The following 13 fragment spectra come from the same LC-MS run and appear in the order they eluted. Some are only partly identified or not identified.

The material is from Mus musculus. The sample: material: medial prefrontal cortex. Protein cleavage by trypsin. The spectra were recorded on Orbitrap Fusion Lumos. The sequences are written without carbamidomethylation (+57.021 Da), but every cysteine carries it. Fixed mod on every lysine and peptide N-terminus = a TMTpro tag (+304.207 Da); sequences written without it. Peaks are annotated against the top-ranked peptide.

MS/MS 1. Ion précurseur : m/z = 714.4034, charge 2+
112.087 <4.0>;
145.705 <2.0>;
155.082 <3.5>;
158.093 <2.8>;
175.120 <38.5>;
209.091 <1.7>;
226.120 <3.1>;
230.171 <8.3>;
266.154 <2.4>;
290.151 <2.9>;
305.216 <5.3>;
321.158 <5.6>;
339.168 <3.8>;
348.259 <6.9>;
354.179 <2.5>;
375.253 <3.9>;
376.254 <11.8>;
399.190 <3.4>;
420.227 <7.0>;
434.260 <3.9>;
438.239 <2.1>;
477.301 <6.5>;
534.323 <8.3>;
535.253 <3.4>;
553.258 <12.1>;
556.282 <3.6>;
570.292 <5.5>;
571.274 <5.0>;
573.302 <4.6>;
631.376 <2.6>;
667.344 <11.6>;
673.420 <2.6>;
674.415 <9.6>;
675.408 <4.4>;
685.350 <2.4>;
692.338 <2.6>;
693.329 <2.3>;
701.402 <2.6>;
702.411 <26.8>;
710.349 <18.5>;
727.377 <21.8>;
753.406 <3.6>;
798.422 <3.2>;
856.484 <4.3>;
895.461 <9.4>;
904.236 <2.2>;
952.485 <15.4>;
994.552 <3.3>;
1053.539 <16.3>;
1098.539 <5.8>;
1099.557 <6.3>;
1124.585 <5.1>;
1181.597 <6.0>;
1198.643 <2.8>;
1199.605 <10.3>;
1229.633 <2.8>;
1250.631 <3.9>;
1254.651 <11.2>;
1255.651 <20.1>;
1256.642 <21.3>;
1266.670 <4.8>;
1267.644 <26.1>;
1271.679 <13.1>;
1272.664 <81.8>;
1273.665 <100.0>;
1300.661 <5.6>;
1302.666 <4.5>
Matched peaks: none made
Ranking: unidentified
Seems to contain ions of: ATGPAPGPSVDR, charge 2, m/z 714.89; its peaks: y1 175.120, b2 477.301, b3 534.323, y5 573.302, b4 631.376, b5 702.411, y7 727.377, b7 856.484, y9 895.461, y10 952.485, y11 1053.539

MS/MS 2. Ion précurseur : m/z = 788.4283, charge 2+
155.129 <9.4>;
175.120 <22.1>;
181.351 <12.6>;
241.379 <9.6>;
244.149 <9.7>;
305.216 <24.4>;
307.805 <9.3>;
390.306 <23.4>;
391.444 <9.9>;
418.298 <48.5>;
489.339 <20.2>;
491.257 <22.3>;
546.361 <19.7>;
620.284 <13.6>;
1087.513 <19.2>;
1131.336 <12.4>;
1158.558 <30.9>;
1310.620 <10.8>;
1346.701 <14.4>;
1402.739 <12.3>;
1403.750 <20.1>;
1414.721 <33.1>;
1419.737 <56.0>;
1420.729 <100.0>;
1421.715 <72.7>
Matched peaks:
- 175.120: y1
- 491.257: y4
- 1087.513: y10
- 1158.558: y11
- 418.298: b1
- 489.339: b2
- 546.361: b3
- 390.306: a1
- 305.216: intact tag
Ranking:
- LAGPGQQETSQR (prob. 0.85)
PTMs: only the fixed ones | Mass error: +5.3 ppm | Cleavages seen: 5 of 11 | Protein match: Unconventional myosin-IXa (Myo9a, Q8C170)

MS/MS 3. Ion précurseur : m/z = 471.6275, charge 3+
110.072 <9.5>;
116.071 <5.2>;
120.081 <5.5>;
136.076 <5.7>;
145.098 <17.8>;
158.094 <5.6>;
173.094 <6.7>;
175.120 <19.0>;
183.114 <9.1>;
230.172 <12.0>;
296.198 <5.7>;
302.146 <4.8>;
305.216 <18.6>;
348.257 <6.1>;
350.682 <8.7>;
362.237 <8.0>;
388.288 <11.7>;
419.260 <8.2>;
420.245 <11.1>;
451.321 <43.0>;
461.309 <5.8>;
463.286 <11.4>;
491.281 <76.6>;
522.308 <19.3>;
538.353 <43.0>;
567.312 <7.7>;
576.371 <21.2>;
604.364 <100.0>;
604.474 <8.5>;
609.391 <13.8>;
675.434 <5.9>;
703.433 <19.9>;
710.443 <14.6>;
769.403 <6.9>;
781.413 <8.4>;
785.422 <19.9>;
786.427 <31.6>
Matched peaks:
- 451.321: y1
- 538.353: y2
- 609.391: y3
- 710.443: y4
- 362.237: b1
- 491.281: b2
- 604.364: b3
- 703.433: b4
- 296.198: y3-H2O²⁺
- 463.286: a2
- 576.371: a3
- 675.434: a4
- 145.098: int TA-CO
- 173.094: int TA
- 305.216: intact tag
Ranking:
- GELVTASK (prob. 0.98)
PTMs: only the fixed ones | Mass error: +5.3 ppm | Cleavages seen: 7 of 7 | Protein match: Alpha-adducin (Add1, Q9QYC0)

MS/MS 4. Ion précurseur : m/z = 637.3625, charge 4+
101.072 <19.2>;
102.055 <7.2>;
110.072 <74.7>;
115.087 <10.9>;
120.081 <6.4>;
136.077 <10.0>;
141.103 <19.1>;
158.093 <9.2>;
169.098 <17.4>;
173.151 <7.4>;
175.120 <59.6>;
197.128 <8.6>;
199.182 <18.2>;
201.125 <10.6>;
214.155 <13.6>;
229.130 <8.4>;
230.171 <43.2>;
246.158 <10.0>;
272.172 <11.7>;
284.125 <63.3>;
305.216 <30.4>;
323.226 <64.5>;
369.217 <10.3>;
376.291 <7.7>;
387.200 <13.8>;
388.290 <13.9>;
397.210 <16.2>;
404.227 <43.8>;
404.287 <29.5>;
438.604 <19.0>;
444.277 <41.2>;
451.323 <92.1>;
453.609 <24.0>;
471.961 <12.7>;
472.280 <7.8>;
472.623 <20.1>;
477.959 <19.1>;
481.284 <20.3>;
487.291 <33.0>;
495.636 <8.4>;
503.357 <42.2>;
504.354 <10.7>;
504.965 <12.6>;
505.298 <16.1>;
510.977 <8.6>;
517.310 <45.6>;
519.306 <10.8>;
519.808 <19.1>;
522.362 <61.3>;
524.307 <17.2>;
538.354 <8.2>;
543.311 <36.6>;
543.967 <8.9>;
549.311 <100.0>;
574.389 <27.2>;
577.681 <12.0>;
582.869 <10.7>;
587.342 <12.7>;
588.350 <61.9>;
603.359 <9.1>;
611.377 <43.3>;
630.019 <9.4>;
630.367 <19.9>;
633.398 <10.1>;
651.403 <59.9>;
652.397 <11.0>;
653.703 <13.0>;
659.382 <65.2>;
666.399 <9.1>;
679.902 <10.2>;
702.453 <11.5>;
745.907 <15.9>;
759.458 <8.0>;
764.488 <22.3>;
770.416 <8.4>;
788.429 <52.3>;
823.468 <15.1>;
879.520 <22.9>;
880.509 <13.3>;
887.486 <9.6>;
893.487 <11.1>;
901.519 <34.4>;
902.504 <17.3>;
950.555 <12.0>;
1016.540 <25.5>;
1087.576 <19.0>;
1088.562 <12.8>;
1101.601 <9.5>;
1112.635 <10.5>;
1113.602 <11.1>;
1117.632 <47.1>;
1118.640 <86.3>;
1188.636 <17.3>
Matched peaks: none made
Ranking: unassigned

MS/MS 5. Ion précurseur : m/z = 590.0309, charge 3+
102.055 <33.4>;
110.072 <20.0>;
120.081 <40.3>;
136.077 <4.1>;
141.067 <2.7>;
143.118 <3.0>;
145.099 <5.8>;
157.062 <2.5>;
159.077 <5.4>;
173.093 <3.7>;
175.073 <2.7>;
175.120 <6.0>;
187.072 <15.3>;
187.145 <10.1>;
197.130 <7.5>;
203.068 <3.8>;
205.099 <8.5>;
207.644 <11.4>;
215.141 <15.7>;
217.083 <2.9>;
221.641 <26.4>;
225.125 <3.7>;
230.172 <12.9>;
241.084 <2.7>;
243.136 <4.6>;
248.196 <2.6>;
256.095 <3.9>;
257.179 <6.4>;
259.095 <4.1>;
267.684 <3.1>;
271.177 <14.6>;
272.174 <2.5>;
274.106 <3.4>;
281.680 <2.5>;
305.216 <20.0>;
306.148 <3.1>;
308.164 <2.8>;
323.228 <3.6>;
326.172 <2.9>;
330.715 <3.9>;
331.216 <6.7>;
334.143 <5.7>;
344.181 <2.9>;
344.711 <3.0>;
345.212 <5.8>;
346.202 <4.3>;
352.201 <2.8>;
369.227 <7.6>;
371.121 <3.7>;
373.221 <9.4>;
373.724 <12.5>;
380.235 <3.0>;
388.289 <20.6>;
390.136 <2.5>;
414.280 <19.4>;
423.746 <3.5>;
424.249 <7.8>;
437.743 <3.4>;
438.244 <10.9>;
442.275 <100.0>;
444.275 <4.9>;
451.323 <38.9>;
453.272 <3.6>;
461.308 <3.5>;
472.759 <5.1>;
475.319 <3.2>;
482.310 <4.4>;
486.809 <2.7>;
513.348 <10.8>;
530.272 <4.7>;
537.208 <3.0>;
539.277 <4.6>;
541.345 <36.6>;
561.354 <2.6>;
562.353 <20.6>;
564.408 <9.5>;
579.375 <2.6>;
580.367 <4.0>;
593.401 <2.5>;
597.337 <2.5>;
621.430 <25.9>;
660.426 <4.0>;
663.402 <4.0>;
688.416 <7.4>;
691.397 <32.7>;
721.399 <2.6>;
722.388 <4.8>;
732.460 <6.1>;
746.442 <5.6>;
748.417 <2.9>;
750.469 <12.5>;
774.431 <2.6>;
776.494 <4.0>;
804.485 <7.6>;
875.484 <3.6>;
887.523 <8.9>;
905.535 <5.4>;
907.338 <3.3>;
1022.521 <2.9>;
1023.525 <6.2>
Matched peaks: none made
Ranking: no peptide assigned

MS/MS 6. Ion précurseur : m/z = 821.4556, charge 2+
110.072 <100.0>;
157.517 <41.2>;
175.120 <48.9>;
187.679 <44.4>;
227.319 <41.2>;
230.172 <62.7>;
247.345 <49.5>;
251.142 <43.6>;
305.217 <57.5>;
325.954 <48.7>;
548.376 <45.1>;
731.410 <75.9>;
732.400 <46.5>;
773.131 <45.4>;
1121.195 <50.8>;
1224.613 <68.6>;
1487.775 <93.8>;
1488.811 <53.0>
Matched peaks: none made
Ranking: not identified

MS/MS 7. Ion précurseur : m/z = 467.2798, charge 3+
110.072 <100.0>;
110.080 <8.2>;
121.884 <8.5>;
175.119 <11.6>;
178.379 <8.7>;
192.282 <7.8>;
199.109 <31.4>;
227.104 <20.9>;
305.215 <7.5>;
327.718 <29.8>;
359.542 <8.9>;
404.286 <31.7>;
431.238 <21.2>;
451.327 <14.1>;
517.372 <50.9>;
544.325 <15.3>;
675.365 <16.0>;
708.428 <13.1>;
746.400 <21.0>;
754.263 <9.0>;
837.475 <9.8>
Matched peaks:
- 175.119: y1
- 431.238: y5
- 544.325: y6
- 675.365: y7
- 746.400: y8
- 404.286: b1
- 517.372: b2
- 327.718: b3²⁺
- 110.072: imm H
- 305.215: intact tag
Ranking:
- VLHAMLGAAGR (prob. 0.95)
PTMs: only the fixed ones | Mass error: +6.1 ppm | Cleavages seen: 7 of 10 | Protein match: Kelch-like protein 26 (Klhl26, Q8BGY4)

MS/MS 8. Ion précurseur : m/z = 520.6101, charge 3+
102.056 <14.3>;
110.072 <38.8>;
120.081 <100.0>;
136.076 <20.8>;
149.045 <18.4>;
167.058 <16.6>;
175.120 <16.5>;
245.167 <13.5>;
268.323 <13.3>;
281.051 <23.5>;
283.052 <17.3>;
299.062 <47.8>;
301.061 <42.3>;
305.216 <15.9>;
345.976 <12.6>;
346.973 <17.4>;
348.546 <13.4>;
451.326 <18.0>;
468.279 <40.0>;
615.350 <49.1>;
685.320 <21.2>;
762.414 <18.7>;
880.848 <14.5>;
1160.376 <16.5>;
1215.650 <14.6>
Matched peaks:
- 175.120: y1
- 685.320: y5
- 468.279: b1
- 615.350: b2
- 762.414: b3
- 110.072: imm H
- 120.081: imm F
- 136.076: imm Y
- 305.216: intact tag
Ranking:
- YFFINVCHR (prob. 0.75)

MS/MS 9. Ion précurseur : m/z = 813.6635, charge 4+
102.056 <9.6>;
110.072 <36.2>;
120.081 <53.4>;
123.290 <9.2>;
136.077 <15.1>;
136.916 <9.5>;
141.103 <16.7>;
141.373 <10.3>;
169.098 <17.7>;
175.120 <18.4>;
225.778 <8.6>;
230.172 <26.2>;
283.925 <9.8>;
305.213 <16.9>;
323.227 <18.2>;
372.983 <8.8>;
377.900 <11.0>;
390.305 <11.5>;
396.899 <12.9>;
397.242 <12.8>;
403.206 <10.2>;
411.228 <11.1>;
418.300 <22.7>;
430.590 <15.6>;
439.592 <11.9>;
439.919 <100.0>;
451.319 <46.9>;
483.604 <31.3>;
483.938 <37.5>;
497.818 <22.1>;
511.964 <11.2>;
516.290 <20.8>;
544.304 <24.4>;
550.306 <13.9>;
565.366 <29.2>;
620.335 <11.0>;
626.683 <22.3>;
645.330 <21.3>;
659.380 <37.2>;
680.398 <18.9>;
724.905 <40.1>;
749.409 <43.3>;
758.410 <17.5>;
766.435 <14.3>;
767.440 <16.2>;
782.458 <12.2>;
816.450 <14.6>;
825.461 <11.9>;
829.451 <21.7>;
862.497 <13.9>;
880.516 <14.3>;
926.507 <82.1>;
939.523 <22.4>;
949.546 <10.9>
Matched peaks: none made
Ranking: no peptide assigned

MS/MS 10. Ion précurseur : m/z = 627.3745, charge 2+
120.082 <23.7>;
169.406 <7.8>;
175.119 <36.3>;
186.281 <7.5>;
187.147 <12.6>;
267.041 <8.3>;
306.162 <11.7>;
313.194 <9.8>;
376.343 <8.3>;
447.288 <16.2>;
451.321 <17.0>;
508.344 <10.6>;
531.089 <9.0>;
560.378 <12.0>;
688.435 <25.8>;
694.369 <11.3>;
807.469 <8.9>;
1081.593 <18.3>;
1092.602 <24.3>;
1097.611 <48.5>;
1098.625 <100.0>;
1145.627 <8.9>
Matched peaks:
- 175.119: y1
- 306.162: y2
- 694.369: y5
- 807.469: y6
- 447.288: b2
- 560.378: b3
- 688.435: b4
- 120.082: imm F
Ranking:
- AALQFLMR (prob. 0.80)

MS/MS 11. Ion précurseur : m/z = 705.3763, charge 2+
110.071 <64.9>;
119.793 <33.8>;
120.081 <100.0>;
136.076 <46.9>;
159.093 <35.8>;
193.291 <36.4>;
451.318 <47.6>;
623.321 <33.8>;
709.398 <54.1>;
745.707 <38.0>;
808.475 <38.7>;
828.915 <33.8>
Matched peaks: none made
Ranking: no reliable match

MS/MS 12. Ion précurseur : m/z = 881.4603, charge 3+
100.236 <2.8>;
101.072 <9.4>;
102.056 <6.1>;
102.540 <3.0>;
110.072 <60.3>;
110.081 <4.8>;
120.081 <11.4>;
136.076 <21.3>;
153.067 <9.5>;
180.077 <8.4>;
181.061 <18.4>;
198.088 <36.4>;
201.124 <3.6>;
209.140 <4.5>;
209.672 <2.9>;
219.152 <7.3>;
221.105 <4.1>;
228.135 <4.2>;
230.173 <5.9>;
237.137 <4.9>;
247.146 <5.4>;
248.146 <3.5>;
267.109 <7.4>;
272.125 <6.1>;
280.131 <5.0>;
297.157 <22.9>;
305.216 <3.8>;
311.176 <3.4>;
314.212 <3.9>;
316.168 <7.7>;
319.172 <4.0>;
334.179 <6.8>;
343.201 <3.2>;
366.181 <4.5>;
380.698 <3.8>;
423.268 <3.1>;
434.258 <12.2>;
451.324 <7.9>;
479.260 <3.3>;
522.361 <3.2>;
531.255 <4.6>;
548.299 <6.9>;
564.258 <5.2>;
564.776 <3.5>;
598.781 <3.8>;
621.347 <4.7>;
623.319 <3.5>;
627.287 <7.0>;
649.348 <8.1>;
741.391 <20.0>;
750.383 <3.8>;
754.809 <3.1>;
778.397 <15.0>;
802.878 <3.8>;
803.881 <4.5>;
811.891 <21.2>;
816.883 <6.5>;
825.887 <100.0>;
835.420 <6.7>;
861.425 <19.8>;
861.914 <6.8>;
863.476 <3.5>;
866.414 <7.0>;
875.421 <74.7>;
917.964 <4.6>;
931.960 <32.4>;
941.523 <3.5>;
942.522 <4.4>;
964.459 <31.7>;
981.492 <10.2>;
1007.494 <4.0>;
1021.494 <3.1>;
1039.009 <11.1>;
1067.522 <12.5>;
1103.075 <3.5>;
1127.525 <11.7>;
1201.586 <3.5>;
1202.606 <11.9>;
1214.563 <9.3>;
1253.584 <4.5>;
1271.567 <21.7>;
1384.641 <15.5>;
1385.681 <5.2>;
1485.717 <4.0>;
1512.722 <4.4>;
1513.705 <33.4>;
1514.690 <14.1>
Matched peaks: none made
Ranking: unidentified

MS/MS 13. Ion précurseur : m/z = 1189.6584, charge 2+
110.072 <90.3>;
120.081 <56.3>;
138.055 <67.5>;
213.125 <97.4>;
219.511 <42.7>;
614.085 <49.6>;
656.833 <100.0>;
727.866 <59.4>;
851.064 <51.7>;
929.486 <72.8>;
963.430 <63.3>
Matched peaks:
- 213.125: y2
- 929.486: b6
- 120.081: imm F
Ranking:
- GESGFFPINYVEVIVPLPP (prob. 0.40)